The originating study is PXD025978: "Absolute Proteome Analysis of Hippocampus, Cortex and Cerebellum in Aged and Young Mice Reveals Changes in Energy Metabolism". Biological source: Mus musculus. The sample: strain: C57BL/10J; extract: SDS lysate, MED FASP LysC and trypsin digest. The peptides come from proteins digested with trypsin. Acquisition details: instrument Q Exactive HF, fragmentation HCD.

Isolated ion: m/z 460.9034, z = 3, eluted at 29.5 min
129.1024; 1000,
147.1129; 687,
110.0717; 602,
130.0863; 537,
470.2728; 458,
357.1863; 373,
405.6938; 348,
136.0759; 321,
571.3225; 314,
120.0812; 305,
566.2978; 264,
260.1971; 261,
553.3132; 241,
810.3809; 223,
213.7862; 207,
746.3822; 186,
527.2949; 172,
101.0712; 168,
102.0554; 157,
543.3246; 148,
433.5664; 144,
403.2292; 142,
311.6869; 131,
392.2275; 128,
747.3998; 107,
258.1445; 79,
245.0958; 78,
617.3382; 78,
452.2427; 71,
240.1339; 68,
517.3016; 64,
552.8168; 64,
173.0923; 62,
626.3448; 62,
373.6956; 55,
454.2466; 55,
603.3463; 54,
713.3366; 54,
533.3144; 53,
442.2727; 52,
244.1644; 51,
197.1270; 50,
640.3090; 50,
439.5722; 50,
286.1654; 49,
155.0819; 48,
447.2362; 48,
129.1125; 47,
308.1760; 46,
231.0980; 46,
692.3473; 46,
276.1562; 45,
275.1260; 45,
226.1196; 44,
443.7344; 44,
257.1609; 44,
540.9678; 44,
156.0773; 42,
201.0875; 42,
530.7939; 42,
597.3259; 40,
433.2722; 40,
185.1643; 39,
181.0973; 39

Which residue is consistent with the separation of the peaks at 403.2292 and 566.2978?
Gap of 163.0686 observed, consistent with residue mass 163.0633 for tyrosine (Y).

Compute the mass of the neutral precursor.
1379.688 Da. Working: subtract the proton mass 1.00728 from the m/z, then multiply by 3.

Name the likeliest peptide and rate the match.
RAEITPM[Oxidation]YGAQK
Confidence: near certain, 99%
Next best: none

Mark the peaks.
147.1129 -> y1; 403.2292 -> y4; 566.2978 -> y5; 713.3366 -> y6; 810.3809 -> y7; 405.6938 -> y7++; 357.1863 -> b3; 470.2728 -> b4; 571.3225 -> b5; 286.1654 -> b5++; 129.1024 -> y1-H2O; 130.0863 -> y1-NH3; 257.1609 -> y2-H2O; 258.1445 -> y2-NH3; 746.3822 -> y7-CH4SO; 373.6956 -> y7-CH4SO++; 553.3132 -> b5-H2O; 129.1125 -> a1; 543.3246 -> a5; 439.5722 -> parent-CH4SO+++; 173.0923 -> internal-AE-CO; 201.0875 -> internal-AE; 245.0958 -> internal-PM[Oxidation]; 101.0712 -> Q immonium; 102.0554 -> E immonium; 136.0759 -> Y immonium

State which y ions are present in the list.
y1, y4, y5, y6 and y7.

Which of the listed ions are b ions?
b3, b4 and b5.

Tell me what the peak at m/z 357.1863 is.
m/z 357.1863 = b3; the first 3 residues (RAE), charge 1+.